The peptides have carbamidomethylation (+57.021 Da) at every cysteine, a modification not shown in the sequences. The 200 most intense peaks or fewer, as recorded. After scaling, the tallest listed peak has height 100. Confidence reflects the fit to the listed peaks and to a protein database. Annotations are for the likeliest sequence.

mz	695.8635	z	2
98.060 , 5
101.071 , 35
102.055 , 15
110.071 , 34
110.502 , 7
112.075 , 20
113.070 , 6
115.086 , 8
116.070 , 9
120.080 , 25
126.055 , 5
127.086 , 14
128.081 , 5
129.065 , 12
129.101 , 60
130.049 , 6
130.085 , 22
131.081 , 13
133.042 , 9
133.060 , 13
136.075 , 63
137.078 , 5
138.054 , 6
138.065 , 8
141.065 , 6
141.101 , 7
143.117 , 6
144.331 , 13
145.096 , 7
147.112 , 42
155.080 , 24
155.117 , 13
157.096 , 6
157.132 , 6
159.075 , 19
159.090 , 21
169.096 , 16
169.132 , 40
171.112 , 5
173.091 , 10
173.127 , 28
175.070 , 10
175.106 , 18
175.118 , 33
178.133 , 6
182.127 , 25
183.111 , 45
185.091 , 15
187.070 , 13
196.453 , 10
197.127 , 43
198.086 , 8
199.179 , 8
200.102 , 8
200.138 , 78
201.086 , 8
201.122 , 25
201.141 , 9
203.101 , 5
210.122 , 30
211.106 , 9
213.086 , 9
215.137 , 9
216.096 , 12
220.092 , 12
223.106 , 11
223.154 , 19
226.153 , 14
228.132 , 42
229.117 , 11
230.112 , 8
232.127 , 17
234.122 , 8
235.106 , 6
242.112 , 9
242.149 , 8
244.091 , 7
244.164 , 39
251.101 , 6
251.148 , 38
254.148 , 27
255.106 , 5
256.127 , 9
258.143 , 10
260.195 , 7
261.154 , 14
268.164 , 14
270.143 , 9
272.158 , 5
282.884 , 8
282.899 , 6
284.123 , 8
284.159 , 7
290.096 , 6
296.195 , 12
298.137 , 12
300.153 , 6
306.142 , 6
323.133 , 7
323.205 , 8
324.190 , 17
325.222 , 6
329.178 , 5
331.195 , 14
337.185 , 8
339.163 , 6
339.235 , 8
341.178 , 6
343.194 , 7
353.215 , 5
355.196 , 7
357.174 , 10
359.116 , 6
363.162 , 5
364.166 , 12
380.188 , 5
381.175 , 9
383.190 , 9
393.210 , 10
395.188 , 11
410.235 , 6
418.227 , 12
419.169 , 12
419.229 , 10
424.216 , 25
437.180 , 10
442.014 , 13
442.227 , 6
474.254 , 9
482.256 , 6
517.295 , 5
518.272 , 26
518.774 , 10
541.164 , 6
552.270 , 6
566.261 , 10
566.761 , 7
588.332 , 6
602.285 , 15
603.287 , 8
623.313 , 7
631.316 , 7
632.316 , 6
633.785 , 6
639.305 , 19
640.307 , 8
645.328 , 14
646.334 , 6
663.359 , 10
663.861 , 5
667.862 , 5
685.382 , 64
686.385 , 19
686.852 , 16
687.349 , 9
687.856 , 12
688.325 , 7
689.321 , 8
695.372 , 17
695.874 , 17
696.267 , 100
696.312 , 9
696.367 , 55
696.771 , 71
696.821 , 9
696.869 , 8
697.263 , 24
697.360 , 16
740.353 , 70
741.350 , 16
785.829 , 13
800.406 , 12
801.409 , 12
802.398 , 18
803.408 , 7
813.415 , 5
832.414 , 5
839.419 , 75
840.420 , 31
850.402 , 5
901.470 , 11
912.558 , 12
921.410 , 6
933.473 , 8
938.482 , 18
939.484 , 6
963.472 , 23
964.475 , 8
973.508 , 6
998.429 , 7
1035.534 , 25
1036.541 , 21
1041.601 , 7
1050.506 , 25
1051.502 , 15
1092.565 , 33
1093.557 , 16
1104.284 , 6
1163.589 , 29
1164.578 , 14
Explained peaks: 147.112 = y(1), 244.164 = y(2), 331.195 = y(3), 418.227 = y(4), 517.295 = y(5), 588.332 = y(6), 685.382 = y(7), 343.194 = y(7)(2+), 800.406 = y(8), 963.472 = y(9), 1050.506 = y(10), 1163.589 = y(11), 228.132 = b(2), 129.101 = y(1)-18, 130.085 = y(1)-17, 226.153 = y(2)-18, 623.313 = y(12)-17(2+), 210.122 = b(2)-18, 211.106 = b(2)-17, 323.205 = b(3)-18, 324.190 = b(3)-17, 410.235 = b(4)-18, 688.325 = b(6)-18, 101.071 = a(1), 200.138 = a(2), 686.852 = parent-18(2+), 258.143 = int. AVS, 268.164 = int. PAV, 284.123 = int. DPA, 355.196 = int. PAVS, 383.190 = int. DPAV, 442.227 = int. PAVSS, 136.075 = immonium Y, 137.078 = immonium Y 13C, 201.141 = a(2) 13C, 686.385 = y(7) 13C, 687.349 = parent-18(2+) 13C, 687.856 = parent-18(2+) 13C2, 801.409 = y(8) 13C, 964.475 = y(9) 13C, 1051.502 = y(10) 13C
Peptide call: QVLSYDPAVSSPK
Match probability: 99%
Monoisotopic mass: 1389.7140 Da
Explained intensity: 27%
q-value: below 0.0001
Protein match: Cullin-5 (CUL5, A0A671TWM3)
Neutral mass: 1389.712 Da
Order not shown by the fragments: Q1-V2

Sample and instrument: This sample is of Sparus aurata origin. Conditions of this sample: material: skin mucus; treatment: hypoxia. The peptides come from proteins digested with trypsin. Data acquired on Q Exactive.